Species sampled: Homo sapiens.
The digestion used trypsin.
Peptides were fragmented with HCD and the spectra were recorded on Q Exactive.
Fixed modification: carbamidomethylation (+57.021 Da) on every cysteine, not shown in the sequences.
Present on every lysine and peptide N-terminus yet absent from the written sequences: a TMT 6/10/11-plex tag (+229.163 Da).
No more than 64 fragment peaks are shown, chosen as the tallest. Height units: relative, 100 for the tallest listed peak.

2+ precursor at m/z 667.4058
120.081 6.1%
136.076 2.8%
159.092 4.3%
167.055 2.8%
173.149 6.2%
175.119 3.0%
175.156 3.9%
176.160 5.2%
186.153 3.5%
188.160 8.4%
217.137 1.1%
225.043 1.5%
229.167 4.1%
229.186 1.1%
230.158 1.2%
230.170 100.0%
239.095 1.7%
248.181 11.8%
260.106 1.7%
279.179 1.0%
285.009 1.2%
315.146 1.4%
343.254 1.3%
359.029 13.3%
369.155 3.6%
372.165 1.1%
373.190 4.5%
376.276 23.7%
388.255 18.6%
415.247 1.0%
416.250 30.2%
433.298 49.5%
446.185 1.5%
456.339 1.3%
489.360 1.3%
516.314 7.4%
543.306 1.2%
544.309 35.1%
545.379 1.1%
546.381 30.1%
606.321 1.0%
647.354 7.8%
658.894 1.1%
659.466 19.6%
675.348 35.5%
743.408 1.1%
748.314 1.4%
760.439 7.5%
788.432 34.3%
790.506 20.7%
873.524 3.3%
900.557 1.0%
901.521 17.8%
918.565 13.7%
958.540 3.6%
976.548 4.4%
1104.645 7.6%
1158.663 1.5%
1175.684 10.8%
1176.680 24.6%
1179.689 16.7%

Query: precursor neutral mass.
1332.797 Da, from (m/z − 1.00728) × 2.

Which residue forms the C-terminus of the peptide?
K, that is, lysine.

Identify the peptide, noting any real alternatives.
WQMLIGK
Est. probability: 0.99

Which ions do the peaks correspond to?
- 376.276: y1
- 433.298: y2
- 546.381: y3
- 659.466: y4
- 790.506: y5
- 918.565: y6
- 416.250: b1
- 544.309: b2
- 675.348: b3
- 788.432: b4
- 901.521: b5
- 958.540: b6
- 388.255: a1
- 516.314: a2
- 647.354: a3
- 760.439: a4
- 873.524: a5
- 658.894: prec-NH3²⁺
- 260.106: internal QM
- 373.190: internal QML
- 159.092: immonium W
- 230.170: cleaved tag

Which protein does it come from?
Zinc finger CCCH-type antiviral protein 1 (ZC3HAV1, Q7Z2W4), residues 538 to 544.